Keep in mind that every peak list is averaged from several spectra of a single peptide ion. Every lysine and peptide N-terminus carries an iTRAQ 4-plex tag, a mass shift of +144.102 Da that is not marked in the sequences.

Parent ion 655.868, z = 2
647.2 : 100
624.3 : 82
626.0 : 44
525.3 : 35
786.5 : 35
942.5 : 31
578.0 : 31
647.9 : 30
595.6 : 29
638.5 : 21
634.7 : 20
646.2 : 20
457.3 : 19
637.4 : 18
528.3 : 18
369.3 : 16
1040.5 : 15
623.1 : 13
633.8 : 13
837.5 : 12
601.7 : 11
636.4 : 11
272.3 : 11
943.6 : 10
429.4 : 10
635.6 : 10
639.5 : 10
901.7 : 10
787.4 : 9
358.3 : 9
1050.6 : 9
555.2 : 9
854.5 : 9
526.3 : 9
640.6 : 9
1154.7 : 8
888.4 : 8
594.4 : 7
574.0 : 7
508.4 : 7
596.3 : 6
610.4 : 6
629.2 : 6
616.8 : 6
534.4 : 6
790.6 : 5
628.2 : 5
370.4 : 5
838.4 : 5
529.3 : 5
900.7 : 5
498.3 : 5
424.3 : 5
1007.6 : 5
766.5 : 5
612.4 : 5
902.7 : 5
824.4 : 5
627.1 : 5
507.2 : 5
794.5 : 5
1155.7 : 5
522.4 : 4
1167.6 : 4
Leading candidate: VNVAEERPPR
Probability: 99%
Mods: only the fixed ones
Molecular formula: C53[13C]3H95N18[15N]O17
Monoisotopic mass: 1309.7224 Da
Bond coverage: 7 of 9
From protein: 31 kDa ribonucleoprotein, chloroplastic (CP31A, Q04836)
Residues: 317-326
Protein's organism: Arabidopsis thaliana
Order not shown by the fragments: P9-R10
Peak annotations: y2+ at 272.3, b2+ at 358.3, y3+ at 369.3, y3+ iso1 at 370.4, a3+ at 429.4, b3+ at 457.3, y4-NH3+ at 508.4, y4+ at 525.3, y4+ iso1 at 526.3, b4+ at 528.3, b4+ iso1 at 529.3, y9++ at 534.4, y5-H2O+ at 636.4, y5-NH3+ at 637.4, prec-H2O++ at 647.2, y6-NH3+ at 766.5, b6+ at 786.5, b6+ iso1 at 787.4, y7-NH3+ at 837.5, y7-NH3+ iso1 at 838.4, y7+ at 854.5, b7+ at 942.5, b7+ iso1 at 943.6, y9-NH3+ at 1050.6

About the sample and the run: The sample was prepared from Arabidopsis thaliana. Fragmentation method: CID. The fragment scans are low resolution (about ±0.5 m/z).